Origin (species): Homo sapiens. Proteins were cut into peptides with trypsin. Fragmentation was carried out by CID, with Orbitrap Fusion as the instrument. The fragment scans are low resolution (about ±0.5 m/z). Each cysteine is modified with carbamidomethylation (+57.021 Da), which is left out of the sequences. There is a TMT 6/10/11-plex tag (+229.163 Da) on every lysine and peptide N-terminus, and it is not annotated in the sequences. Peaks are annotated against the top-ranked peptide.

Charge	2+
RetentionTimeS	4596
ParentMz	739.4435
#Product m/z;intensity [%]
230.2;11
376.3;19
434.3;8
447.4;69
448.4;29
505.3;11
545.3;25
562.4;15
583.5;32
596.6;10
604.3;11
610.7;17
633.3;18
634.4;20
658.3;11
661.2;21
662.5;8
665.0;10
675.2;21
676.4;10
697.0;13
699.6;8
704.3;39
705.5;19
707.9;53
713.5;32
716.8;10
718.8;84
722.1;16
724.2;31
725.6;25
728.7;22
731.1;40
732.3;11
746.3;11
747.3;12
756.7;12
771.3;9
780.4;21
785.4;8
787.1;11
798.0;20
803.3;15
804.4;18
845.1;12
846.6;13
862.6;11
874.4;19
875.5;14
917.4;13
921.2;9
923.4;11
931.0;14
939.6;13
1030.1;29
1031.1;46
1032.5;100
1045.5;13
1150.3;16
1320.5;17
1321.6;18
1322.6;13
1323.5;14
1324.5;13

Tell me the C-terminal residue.
Residue: lysine (K).

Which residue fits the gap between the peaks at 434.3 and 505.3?
Observed difference: 71.0. Matching residue: alanine (A). Residue mass: 71.0.

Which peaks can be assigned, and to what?
y_1	376.3
b_2	434.3
y_2	447.4
b_3	505.3
y_3-NH3	545.3
y_3	562.4
y_9++	596.6
b_4	633.3
y_4-NH3	658.3
y_4	675.2
y_4 isotope	676.4
b_5	732.3
y_5	746.3
b_6-H2O	785.4
b_6	803.3

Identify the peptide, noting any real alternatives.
{"GFAQVAIDAK": "99%"}